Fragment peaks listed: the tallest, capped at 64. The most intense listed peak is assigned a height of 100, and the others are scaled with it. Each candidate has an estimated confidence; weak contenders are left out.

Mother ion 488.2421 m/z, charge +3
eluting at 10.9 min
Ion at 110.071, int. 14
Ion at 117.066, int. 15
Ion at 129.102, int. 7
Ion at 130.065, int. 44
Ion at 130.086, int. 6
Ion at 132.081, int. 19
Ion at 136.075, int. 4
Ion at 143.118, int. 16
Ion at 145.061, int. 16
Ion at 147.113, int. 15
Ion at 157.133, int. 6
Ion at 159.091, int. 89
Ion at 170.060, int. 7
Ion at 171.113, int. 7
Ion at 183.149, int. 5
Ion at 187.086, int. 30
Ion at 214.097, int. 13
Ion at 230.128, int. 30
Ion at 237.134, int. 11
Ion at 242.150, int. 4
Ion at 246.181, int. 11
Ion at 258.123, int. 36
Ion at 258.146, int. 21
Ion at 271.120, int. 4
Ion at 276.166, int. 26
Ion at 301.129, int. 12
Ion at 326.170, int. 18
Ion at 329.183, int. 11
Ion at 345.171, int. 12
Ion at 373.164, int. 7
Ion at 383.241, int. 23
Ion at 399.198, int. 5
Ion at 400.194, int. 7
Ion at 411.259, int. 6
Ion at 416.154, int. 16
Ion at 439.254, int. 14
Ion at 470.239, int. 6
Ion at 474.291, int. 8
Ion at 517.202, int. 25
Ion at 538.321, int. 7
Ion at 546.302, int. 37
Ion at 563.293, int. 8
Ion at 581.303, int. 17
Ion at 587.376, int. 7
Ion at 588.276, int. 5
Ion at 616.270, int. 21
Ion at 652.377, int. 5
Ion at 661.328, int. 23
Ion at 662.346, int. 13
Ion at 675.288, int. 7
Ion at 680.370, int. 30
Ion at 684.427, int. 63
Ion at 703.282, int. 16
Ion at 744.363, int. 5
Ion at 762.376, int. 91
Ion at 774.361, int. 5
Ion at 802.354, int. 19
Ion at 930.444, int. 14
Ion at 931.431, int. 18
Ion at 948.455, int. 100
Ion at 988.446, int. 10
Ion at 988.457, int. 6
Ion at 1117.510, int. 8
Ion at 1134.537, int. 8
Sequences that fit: {"SGIAWWTDYHVK": "confident, 99%"}
PTMs: none; Monoisotopic mass: 1461.7041 Da; Error: +0.3 ppm; Matched intensity: 61%
Annotated peaks:
y7: 948.46
y6: 762.38
immonium W: 159.09
y4: 546.30
int(AW): 258.12
int(AW-CO): 230.13
int(TDYH): 517.20
y5: 661.33
y3: 383.24
b3: 258.15
y7-NH3: 931.43
int(DYH): 416.15
int(GI-CO): 143.12
b2: 145.06
a2: 117.07
y1: 147.11
y7-H2O: 930.44
immonium H: 110.07
int(YH): 301.13
int(WW-CO): 345.17
b4: 329.18
int(HV): 237.13
y2: 246.18
y8: 1134.54
y8-NH3: 1117.51
int(WW): 373.16
y1-H2O: 129.10
int(GI): 171.11
y1-NH3: 130.09
y6-H2O: 744.36
int(GIA): 242.15
immonium Y: 136.08

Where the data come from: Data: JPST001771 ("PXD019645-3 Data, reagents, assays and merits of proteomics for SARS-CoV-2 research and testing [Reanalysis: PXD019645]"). The enzyme used for digestion was trypsin. Instrument | Orbitrap Fusion Lumos.